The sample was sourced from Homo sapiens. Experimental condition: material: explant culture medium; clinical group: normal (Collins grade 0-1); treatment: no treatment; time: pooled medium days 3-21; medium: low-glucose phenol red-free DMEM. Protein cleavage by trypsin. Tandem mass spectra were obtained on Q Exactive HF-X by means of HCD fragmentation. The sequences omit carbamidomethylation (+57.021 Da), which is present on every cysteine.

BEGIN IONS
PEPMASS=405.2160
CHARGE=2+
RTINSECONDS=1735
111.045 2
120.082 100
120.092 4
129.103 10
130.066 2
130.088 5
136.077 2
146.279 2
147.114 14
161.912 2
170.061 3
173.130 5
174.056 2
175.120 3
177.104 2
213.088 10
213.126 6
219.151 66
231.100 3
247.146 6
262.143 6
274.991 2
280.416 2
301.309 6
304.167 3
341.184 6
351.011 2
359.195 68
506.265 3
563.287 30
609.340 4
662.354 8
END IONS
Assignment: FVGFPDK
Certainty: high, 99%
Modified residues: none
Mass error: +6.8 ppm
Bonds covered: 6 of 6
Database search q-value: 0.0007
From protein: Hyaluronan and proteoglycan link protein 1 (HAPLN1, P10915)
Taxon: Homo sapiens
Fragment matches:
- immonium F, 120.082
- y1-H2O, 129.103
- y1-NH3, 130.088
- y1, 147.114
- int(PD), 213.088
- a2, 219.151
- b2, 247.146
- y2, 262.143
- b3, 304.167
- y3-H2O, 341.184
- y3, 359.195
- y4, 506.265
- y5, 563.287
- y6, 662.354